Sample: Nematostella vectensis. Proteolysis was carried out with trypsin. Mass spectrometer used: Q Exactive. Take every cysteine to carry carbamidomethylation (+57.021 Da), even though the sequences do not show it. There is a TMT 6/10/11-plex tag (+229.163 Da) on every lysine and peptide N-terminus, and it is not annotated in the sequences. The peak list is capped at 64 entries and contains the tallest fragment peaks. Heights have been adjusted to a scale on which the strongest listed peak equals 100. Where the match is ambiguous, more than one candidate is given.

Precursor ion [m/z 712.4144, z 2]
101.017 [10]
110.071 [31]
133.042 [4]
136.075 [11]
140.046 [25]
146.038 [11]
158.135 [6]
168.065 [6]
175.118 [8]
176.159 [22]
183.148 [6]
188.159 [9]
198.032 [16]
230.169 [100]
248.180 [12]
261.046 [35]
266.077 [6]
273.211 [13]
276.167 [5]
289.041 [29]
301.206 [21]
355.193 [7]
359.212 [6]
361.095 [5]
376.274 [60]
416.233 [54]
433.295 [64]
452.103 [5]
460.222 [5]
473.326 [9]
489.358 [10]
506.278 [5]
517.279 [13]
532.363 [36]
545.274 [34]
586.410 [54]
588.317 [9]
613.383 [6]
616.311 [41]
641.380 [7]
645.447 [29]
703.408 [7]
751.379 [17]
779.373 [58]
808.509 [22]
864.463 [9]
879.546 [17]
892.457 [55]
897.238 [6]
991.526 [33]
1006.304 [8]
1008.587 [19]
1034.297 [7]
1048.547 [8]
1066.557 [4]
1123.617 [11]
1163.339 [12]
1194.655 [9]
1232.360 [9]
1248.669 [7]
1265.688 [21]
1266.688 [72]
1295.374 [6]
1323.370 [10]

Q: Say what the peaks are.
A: tag ion 230.169, y2 433.295, y1 376.274, b5 779.373, b6 892.457, b2 416.233, b4 616.311, y3 532.363, b3 545.274, b7 991.526, y4 645.447, y5 808.509, b1 301.206, y7 1008.587, y6 879.546, a5 751.379, a1 273.211, a3 517.279, immonium Y 136.075, y8 1123.617, a4 588.317, a6 864.463, b8 1048.547, prec-H2O++ 703.408

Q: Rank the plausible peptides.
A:
* ADEAYLVGK | 0.99

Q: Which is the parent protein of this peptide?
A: Pyruvate carboxylase (NEMVEDRAFT_v1g178585, A7RIZ1), residues 93 to 101 (shared; other genes: 2).

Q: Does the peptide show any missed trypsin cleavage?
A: The peptide contains none.

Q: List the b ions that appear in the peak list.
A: b1, b2, b3, b4, b5, b6, b7 and b8.